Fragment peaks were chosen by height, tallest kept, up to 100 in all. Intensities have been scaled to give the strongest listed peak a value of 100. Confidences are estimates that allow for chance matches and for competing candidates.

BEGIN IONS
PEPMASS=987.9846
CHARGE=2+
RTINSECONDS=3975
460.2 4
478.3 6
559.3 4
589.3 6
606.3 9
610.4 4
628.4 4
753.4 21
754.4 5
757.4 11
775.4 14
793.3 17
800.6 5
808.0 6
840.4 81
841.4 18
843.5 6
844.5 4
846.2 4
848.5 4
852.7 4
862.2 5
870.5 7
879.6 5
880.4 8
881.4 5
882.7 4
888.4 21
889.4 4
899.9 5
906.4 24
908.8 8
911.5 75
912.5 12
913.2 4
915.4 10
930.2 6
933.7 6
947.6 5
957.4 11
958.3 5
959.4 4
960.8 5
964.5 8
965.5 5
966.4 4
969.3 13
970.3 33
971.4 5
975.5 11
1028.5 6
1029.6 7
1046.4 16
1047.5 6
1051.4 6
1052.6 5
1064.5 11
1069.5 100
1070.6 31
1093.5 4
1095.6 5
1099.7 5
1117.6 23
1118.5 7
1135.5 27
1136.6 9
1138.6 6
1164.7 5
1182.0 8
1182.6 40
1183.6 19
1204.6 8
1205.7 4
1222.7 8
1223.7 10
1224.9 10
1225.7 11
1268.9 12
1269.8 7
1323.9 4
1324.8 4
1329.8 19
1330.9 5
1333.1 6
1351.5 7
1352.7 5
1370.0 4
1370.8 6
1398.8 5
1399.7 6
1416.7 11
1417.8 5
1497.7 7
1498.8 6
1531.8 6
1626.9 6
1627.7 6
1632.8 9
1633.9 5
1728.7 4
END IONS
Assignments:
mz,ion
1069.5,y10
840.4,y7
911.5,y8
1182.6,y11
1070.6,y10 isotope
1135.5,b12
906.4,b9
1117.6,b12-H2O
753.4,y6
888.4,b9-H2O
1183.6,y11 isotope
1329.8,y12
841.4,y7 isotope
793.3,b8
1046.4,b11-H2O
775.4,b8-H2O
912.5,y8 isotope
1064.5,b11
1416.7,y13
757.4,y14-H2O 2+
975.5,b10-H2O
606.3,y5
1136.6,b12 isotope
1632.8,y15
908.8,y17 2+
1204.6,b13-H2O
964.5,y9-H2O
1222.7,b13
1118.5,b12-H2O isotope
1497.7,b15
589.3,y5-NH3
478.3,y4
1627.7,b16 isotope
1399.7,y13-NH3
1531.8,y14
1626.9,b16
1051.4,y10-H2O
1047.5,b11-H2O isotope
1498.8,b15 isotope
754.4,y6 isotope
1164.7,y11-H2O
1633.9,y15 isotope
1417.8,y13 isotope
1330.9,y12 isotope
628.4,b7-H2O
889.4,b9-H2O isotope
460.2,y4-H2O
559.3,b6
1205.7,b13-H2O isotope
What it could be:
#1 SALATDSFLSAASFQETTK: 0.99
Modifications: none
Molecular formula: C86H135N21O32
Monoisotopic mass: 1973.9582 Da
Error: -1.8 ppm
Bonds covered: 13 of 18
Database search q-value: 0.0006
Order not fixed by the main ion series: S1-A2, L3-A4, S10-A11, T17-K19

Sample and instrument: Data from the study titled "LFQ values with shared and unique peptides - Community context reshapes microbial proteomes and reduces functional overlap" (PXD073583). Synthetic consortia of gut-derived bacteria were grown as single cultures, pairwise cultures and four-member communities in YCFA medium with wheat straw fiber or fructose as the carbon source. Proteomes of cell pellets and supernatants were profiled to test how community partners, versus carbon source, shape each species' protein abundance and functional overlap. The sample was digested using trypsin. The spectra were recorded with CID fragmentation. Fragments were measured at unit resolution, so match them within 0.5 m/z.